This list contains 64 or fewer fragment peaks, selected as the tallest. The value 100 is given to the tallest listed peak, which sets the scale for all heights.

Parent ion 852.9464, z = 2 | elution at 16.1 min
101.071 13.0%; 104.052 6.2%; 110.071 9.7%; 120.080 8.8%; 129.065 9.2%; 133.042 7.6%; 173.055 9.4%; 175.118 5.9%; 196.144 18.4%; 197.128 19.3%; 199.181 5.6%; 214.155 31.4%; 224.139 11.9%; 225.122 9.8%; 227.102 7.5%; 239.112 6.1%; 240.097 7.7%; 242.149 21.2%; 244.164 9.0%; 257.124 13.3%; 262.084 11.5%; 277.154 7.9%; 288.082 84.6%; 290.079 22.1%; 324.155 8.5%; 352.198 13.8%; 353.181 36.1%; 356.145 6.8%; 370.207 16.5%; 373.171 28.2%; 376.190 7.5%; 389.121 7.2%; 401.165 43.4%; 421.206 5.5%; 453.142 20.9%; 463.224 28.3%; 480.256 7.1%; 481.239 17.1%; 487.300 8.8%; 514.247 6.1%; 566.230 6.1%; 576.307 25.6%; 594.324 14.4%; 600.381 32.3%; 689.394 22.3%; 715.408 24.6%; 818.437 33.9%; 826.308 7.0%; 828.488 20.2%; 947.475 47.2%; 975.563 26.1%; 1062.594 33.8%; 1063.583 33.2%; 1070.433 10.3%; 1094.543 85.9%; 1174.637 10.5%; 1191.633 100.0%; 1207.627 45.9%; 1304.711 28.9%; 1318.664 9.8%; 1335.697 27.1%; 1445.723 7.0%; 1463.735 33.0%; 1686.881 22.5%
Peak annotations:
mz,ion
101.071,a1
120.080,immonium F
175.118,y1
214.155,a2
224.139,b2-H2O
225.122,b2-NH3
242.149,b2
257.124,QQ internal
352.198,b3-H2O
353.181,b3-NH3
370.207,b3
376.190,y3
463.224,y4
480.256,b4-H2O
481.239,b4-NH3
576.307,y5
594.324,b5-NH3
689.394,y6
818.437,y7
947.475,y8
1094.543,y9
1207.627,y10
1318.664,y11-NH3
1335.697,y11
1445.723,y12-H2O
1463.735,y12
Best match: QIQQLFEEILSNSR 0.99
PTMs: none | Molecular formula: C74H121N21O25 | Calculated monoisotopic mass: 1703.8842 Da | Cleavages seen: 11 of 13 | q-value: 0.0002 | Residues whose order the peaks leave open: Q1-I2, N12-S13

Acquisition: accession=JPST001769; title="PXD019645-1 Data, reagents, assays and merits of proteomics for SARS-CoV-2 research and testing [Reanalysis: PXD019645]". The enzyme used for digestion was trypsin. Acquisition instrument: Orbitrap Fusion Lumos.